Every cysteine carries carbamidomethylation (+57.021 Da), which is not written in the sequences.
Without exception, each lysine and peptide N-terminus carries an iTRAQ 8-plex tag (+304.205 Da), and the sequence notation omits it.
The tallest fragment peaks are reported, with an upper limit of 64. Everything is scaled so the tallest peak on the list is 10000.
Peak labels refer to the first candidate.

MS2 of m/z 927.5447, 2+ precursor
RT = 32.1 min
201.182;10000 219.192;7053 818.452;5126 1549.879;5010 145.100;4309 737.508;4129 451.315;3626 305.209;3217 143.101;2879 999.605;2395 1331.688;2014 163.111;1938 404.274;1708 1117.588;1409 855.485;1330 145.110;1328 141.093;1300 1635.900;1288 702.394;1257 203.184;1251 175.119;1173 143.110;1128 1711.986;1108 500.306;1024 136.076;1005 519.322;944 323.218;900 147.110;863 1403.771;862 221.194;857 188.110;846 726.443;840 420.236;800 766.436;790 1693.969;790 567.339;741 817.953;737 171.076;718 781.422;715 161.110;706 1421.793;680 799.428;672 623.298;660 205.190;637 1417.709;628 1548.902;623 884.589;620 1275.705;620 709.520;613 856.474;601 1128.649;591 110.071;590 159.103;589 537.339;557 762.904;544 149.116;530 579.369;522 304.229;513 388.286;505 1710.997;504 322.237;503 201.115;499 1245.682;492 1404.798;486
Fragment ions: 451.315 y1 +K | 579.369 y2 +Q | 726.443 y3 +F | 855.485 y4 +E | 1117.588 y6 +FD | 737.508 b1 +K | 884.589 b2 +F | 999.605 b3 +D | 1128.649 b4 +E | 1275.705 b5 +F | 1403.771 b6 +Q | 702.394 b6^2 | 709.520 a1 | 305.209 cleaved tag
Proposed peptide: KFDEFQK
Assignment confidence: near certain
Modifications: only the fixed ones
Molecular formula: C65[13C]21H136N19[15N]3O22
Matched intensity: 23%
Bonds covered: 6 of 6
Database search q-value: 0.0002
Neutral mass: 1853.075 Da

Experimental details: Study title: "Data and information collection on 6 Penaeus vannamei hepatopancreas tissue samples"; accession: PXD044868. The analysed material came from Penaeus vannamei. Sample details: material: hepatopancreas; treatment: white spot syndrome virus infection; time: 12 h post infection. Digestion enzyme: trypsin. MS instrument: Q Exactive HF.